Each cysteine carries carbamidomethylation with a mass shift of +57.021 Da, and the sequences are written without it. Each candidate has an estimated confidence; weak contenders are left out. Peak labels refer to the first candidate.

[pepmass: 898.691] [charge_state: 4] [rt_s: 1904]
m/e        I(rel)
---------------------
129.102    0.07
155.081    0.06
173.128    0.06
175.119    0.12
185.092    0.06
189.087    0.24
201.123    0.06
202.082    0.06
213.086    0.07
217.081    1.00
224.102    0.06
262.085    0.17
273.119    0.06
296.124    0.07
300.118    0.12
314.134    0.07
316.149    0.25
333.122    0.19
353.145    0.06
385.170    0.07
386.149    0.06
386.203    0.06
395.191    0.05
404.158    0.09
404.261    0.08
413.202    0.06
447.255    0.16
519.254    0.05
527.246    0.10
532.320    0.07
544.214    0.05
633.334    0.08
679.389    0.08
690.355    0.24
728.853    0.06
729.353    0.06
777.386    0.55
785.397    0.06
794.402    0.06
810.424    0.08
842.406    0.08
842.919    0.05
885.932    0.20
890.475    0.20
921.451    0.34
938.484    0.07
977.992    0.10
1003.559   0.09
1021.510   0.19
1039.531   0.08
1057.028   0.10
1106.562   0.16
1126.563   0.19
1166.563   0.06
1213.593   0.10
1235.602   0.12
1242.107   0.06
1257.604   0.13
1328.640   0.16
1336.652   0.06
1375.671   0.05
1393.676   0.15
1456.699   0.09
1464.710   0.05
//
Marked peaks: y1 +R at 175.119, y3 +TK at 404.261, y4 +Q at 532.320, y5 +F at 679.389, y6 +M at 810.424, y7 +Q at 938.484, y8 +T at 1039.531, y9 +S at 1126.563, y10 +M at 1257.604, y11 +A at 1328.640, y12 +Q at 1456.699, y12^2 at 728.853, y13^2 +L at 785.397, y15^2 +SN at 885.932, y16^2 +A at 921.451, y17^2 +I at 977.992, y18^2 +S at 1021.510, y19^2 +A at 1057.028, y22^2 +PSE at 1213.593, y23^2 +G at 1242.107, y26^2 +GPL at 1375.671, b2 +SE at 217.081, b3 +V at 316.149, b4 +P at 413.202, b12 at 1166.563, b4-H2O at 395.191, a2 at 189.087, internal-GP at 155.081, internal-SL-CO at 173.128, internal-PS at 185.092, internal-SL at 201.123, internal-SN at 202.082, internal-PD at 213.086, internal-ASN at 273.119, internal-PSE-H2O at 296.124, internal-PDS at 300.118, internal-PSE at 314.134, internal-PSEA at 385.170, internal-IASN at 386.203, internal-PDSLN at 527.246, y12^2 iso1 at 729.353
Suggested sequence: SEVPDSLNGPLGPSEASIASNLQAMSTQMFQTKR
Confidence in the match: 99%
PTMs: none
Chemical formula: C151H247N43O54S2
Explained intensity: 64%
Bonds covered: 23 of 33
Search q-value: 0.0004
Stretches of unproven order: S1-E2, D5-N8, G9-L11, P13-E15, S20-N21, T32-K33

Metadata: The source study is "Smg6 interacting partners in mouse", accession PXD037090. In terms of species, the sample is from Mus musculus. Protease for the digest: trypsin. Instrument: LTQ Orbitrap Elite; fragmentation: HCD.